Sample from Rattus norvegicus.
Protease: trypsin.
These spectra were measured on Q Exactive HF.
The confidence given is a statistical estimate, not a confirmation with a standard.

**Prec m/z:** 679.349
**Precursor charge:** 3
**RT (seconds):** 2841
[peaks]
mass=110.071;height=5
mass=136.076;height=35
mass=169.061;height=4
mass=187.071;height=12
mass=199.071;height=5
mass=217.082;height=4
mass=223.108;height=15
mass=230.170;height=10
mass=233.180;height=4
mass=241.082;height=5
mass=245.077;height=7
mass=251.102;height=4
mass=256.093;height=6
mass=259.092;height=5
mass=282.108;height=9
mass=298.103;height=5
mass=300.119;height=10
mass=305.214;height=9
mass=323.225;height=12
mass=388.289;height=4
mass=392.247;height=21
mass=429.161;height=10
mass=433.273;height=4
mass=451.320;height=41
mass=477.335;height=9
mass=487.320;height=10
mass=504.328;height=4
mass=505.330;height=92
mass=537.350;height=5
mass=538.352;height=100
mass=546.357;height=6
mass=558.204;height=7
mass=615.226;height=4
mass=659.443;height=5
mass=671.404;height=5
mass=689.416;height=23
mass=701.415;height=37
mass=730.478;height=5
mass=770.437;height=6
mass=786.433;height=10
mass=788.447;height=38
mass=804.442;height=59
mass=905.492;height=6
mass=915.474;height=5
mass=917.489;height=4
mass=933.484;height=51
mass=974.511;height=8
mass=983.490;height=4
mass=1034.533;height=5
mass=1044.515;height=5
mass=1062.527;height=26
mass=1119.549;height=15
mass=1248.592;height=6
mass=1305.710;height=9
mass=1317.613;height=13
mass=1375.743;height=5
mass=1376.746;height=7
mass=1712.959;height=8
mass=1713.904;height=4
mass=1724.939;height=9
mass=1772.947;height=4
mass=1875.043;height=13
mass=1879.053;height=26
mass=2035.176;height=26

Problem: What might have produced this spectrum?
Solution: [+304.2071]-SLPSDEEGESYSK[+304.2071]
Assignment confidence: very strong, 99%

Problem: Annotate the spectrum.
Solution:
| m/z | ion |
|---|---|
| 451.320 | y1 |
| 538.352 | y2 |
| 701.415 | y3 |
| 788.447 | y4 |
| 917.489 | y5 |
| 974.511 | y6 |
| 392.247 | b1 |
| 505.330 | b2 |
| 689.416 | b4 |
| 804.442 | b5 |
| 933.484 | b6 |
| 1062.527 | b7 |
| 1119.549 | b8 |
| 1248.592 | b9 |
| 770.437 | y4-H2O |
| 487.320 | b2-H2O |
| 671.404 | b4-H2O |
| 786.433 | b5-H2O |
| 915.474 | b6-H2O |
| 1044.515 | b7-H2O |
| 1317.613 | b10-H2O |
| 477.335 | a2 |
| 905.492 | a6 |
| 1034.533 | a7 |
| 169.061 | int. EG-H2O |
| 187.071 | int. EG |
| 199.071 | int. ES-H2O |
| 217.082 | int. ES |
| 223.108 | int. SY-CO |
| 241.082 | int. EE-H2O |
| 245.077 | int. DE |
| 251.102 | int. SY |
| 259.092 | int. EE |
| 282.108 | int. PSD-H2O |
| 300.119 | int. PSD |
| 429.161 | int. PSDE |
| 558.204 | int. PSDEE |
| 615.226 | int. PSDEEG |
| 136.076 | immonium Y |
| 305.214 | intact tag |

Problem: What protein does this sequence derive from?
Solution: Proenkephalin-A (Penk, P04094), residues 242 to 254.

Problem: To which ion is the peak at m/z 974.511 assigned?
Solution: The peak at m/z 974.511 is y6: the last 6 residues (GESYSK), charge 1+.

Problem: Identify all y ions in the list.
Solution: y1, y2, y3, y4, y5 and y6.